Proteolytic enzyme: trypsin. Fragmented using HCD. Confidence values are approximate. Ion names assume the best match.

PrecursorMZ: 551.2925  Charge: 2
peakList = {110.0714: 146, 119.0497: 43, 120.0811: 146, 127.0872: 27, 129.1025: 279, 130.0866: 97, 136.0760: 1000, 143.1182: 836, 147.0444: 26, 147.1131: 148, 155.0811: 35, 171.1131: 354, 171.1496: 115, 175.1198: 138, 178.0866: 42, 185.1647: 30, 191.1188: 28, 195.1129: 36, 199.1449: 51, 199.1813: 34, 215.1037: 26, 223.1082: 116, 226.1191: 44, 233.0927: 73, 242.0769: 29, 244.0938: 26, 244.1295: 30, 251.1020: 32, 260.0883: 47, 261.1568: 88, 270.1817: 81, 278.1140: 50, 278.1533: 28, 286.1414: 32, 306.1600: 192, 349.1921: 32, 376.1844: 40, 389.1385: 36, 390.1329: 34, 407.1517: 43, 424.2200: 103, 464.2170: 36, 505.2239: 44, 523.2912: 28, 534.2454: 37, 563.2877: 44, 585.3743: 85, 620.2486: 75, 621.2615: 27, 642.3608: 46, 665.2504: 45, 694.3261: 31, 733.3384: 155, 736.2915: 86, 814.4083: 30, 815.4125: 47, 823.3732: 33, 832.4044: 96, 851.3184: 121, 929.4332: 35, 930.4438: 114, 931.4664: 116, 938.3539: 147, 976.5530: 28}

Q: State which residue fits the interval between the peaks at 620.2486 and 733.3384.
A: Gap of 113.0898 observed, consistent with residue mass 113.0841 for leucine or isoleucine (L/I).

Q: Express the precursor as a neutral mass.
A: Evaluating 2 × (m/z − 1.00728) gives 1100.570 Da.

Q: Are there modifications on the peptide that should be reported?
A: No, none to report.

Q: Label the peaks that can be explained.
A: 143.1182 = a2; 171.1131 = b2; 129.1025 = y1-H2O; 733.3384 = y6; 147.1131 = y1; 931.4664 = y8; 130.0866 = y1-NH3; 832.4044 = y7; 270.1817 = b3; 620.2486 = y5; 376.1844 = y3; 244.1295 = y2-H2O

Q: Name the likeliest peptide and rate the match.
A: LGVVIEDNDK
Probability correct: 98%

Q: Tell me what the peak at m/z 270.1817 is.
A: You are looking at b3 at m/z 270.1817, which corresponds to the first 3 residues (LGV), charge 1+.